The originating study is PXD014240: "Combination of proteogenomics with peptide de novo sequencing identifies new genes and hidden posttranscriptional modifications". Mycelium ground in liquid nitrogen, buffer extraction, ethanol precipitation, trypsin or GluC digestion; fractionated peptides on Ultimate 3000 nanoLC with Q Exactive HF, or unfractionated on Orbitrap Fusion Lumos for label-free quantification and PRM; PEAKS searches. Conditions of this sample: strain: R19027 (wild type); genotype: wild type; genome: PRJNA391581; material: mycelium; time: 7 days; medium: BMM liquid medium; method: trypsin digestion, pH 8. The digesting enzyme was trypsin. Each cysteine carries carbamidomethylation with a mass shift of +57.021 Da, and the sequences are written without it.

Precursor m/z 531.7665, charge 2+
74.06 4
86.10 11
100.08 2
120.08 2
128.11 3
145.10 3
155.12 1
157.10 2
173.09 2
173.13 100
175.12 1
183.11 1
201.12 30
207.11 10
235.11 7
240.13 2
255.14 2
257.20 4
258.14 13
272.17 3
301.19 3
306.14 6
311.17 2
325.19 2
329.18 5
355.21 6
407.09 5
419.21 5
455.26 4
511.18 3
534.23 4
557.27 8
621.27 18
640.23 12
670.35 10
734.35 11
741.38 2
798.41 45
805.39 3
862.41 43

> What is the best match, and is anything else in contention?
TVGALSDM(+15.99)PR
Match confidence: very high, 99%
Could also be: nothing close

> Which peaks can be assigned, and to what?
mz,ion
74.06,a1+
86.10,immonium L/I
157.10,internal VG
173.13,a2+
175.12,y1+
183.11,b2-H2O+
201.12,b2+
240.13,b3-H2O+
255.14,y2-NH3+
258.14,b3+
272.17,y2+
301.19,a4+
311.17,b4-H2O+
329.18,b4+
355.21,y3-CH4SO+
419.21,y3+
534.23,y4+
557.27,y5-CH4SO+
621.27,y5+
670.35,y6-CH4SO+
734.35,y6+
798.41,y8-CH4SO+
805.39,y7+
862.41,y8+

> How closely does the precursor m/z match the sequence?
The calculated value is m/z 531.7660, and the resulting error is +0.8 ppm.

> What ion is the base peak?
mz=173.13; ion=a2+; description=the first 2 residues (TV), charge 1+, minus CO

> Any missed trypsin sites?
No missed sites.